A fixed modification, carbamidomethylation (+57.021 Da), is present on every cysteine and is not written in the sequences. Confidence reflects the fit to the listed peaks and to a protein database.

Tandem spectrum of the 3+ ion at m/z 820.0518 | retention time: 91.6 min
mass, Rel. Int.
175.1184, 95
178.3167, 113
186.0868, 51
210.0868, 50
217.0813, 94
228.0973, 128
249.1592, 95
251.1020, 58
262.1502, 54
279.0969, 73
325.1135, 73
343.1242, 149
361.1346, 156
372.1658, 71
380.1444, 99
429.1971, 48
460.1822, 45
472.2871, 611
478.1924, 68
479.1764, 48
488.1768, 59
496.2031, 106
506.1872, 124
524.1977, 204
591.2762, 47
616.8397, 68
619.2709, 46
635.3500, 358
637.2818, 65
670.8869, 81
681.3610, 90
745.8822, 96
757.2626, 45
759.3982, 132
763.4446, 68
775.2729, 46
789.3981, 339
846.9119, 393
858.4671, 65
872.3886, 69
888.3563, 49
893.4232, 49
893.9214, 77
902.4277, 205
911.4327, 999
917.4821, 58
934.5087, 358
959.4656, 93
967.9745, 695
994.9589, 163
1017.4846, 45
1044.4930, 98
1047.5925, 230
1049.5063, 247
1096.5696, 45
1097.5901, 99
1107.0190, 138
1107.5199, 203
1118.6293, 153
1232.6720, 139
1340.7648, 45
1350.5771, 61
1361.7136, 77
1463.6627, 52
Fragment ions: 175.1184 (y1) | 186.0868 (internal-NA) | 217.0813 (internal-TD) | 228.0973 (b3-H2O) | 251.1020 (internal-DY-CO) | 262.1502 (y2) | 279.0969 (internal-DY) | 343.1242 (b4-H2O) | 361.1346 (b4) | 380.1444 (internal-TDY) | 472.2871 (y4) | 496.2031 (a5) | 506.1872 (b5-H2O) | 524.1977 (b5) | 616.8397 (y11++) | 619.2709 (b6-H2O) | 635.3500 (y5) | 637.2818 (b6) | 681.3610 (y12++) | 745.8822 (y13++) | 763.4446 (y6) | 789.3981 (y14++) | 846.9119 (y15++) | 902.4277 (y16-H2O++) | 911.4327 (y16++) | 917.4821 (y8-NH3) | 934.5087 (y8) | 959.4656 (y17-NH3++) | 967.9745 (y17++) | 1047.5925 (y9) | 1049.5063 (y18++) | 1107.0190 (y19++) | 1107.5199 (y19++ iso1) | 1118.6293 (y10) | 1232.6720 (y11) | 1361.7136 (y12)
Peptide: GSTDYIEDSEENALNGKYPLSR (near certain, 99%)
Modified residues: none | Explained intensity: 79% | Cleavages seen: 17 of 21 | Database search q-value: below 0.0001 | Observed mass: 2457.134 Da | Stretches of unproven order: G1-T3, N15-G16, P19-L20

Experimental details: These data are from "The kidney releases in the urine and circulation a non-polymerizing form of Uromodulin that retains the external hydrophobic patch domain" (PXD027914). Recorded for this sample: organism: Homo sapiens; method: Orbitrap Fusion Lumos, trypsin digest, EThcD. Proteins were subjected to digestion with trypsin. Ions fragmented via HCD.